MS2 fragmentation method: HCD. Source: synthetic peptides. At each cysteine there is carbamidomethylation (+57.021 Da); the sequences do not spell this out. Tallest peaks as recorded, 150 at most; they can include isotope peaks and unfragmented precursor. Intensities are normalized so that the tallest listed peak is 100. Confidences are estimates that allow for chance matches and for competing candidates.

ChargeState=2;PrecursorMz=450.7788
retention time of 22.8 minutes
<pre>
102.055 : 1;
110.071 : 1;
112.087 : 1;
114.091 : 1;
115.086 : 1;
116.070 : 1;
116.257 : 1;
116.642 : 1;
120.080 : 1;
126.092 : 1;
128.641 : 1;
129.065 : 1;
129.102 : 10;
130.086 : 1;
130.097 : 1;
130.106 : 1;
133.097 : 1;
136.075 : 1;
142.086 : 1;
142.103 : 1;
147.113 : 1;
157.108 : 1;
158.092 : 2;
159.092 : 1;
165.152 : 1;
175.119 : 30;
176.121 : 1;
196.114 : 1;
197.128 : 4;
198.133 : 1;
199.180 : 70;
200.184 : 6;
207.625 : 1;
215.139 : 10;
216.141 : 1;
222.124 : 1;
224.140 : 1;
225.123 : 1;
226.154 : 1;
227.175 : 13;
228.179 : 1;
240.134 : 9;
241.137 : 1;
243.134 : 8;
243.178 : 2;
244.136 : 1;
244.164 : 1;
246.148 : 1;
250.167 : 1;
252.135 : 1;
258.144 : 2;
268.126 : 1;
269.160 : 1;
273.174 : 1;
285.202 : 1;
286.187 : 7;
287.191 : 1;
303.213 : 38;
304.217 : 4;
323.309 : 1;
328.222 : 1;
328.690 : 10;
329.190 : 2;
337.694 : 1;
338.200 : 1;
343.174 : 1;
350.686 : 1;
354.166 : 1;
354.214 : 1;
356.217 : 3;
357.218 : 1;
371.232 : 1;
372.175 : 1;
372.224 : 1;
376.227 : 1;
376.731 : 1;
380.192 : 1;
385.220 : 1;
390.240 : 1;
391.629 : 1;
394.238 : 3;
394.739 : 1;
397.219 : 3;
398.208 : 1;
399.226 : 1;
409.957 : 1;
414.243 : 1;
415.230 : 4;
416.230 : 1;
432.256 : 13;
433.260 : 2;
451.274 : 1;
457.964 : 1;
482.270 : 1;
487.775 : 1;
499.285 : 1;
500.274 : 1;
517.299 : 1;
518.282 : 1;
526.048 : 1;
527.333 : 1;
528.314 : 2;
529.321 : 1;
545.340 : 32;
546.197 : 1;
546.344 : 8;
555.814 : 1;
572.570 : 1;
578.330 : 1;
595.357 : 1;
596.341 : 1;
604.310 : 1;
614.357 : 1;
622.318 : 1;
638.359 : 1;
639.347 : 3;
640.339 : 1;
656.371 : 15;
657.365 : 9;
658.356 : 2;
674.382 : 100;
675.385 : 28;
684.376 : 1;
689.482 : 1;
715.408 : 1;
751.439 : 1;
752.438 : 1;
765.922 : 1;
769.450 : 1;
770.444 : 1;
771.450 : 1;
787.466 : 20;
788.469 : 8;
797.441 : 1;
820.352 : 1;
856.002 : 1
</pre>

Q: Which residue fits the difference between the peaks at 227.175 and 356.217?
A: A residue mass of 129.043, that of glutamate (E), matches the observed gap of 129.042.

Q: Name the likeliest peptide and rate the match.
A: LIEIEKR, 99%

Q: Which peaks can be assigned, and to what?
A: 175.12: y1 +R, 303.21: y2 +K, 432.26: y3 +E, 545.34: y4 +I, 273.17: y4(2+), 674.38: y5 +E, 337.69: y5(2+), 787.47: y6 +I, 394.24: y6(2+), 227.18: b2 +LI, 356.22: b3 +E, 157.11: y1-18, 158.09: y1-17, 285.20: y2-18, 286.19: y2-17, 414.24: y3-18, 415.23: y3-17, 527.33: y4-18, 528.31: y4-17, 656.37: y5-18, 328.69: y5-18(2+), 769.45: y6-18, 770.44: y6-17, 199.18: a2, 328.22: a3, 215.14: internal-IE-28, 225.12: internal-IE-18, 240.13: internal-EK-18, 243.13: internal-IE, 258.14: internal-EK, 354.17: internal-EIE-18, 372.18: internal-EIE, 500.27: internal-EIEK, 102.06: imm. E, 112.09: imm. R-17, 176.12: y1 iso1, 200.18: a2 iso1, 216.14: internal-IE-28 iso1, 228.18: b2 iso1, 241.14: internal-EK-18 iso1, 244.14: internal-IE iso1, 287.19: y2-17 iso1, 304.22: y2 iso1, 329.19: y5-18(2+) iso1, 357.22: b3 iso1, 394.74: y6(2+) iso1, 416.23: y3-17 iso1, 433.26: y3 iso1, 529.32: y4-17 iso1, 546.34: y4 iso1, 675.39: y5 iso1, 771.45: y6-17 iso1, 788.47: y6 iso1

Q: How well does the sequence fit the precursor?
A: Calculation gives m/z 450.7793, hence an error of -1.1 ppm.

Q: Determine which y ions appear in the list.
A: y1, y2, y3, y4, y5 and y6.

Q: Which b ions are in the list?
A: b2 and b3.

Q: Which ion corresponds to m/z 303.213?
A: At m/z 303.213 the ion is y2, which denotes the last 2 residues (KR), charge 1+.